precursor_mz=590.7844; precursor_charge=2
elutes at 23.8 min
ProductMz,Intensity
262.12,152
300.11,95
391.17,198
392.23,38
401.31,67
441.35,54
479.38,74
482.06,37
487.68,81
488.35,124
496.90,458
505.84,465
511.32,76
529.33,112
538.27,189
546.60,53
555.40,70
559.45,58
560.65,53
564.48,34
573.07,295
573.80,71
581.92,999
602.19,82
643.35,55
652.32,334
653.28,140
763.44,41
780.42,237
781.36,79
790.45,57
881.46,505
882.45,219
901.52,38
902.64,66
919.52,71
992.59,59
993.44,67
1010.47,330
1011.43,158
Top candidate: AVETQNFESR - confident
Elemental formula: C49H77N15O19 | Precursor error: +1.9 ppm | Explained intensity: 84% | Cleavages seen: 8 of 9 | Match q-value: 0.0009 | Measured neutral mass: 1179.554 Da
Peaks accounted for: 262.12 = y2 | 300.11 = b3 | 391.17 = y3 | 392.23 = y3 isotope | 401.31 = b4 | 441.35 = y7++ | 496.90 = y8-H2O++ | 505.84 = y8++ | 511.32 = b5-H2O | 529.33 = b5 | 538.27 = y4 | 555.40 = y9++ | 581.92 = p-H2O++ | 643.35 = b6 | 652.32 = y5 | 653.28 = y5 isotope | 763.44 = y6-NH3 | 780.42 = y6 | 781.36 = y6 isotope | 790.45 = b7 | 881.46 = y7 | 882.45 = y7 isotope | 901.52 = b8-H2O | 919.52 = b8 | 992.59 = y8-H2O | 993.44 = y8-NH3 | 1010.47 = y8 | 1011.43 = y8 isotope

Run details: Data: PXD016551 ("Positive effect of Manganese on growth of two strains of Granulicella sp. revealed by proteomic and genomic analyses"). Source organism: Granulicella sp. Recorded for this sample: strain: WH15; genome: CP042596; material: cells (cytosolic protein extract); time: day 4 of growth; medium: PSYL5 medium. Proteins were cut into peptides with trypsin. Instrument = LTQ Orbitrap Velos; fragmentation = CID. MS2 resolution: low (0.5 m/z tolerance).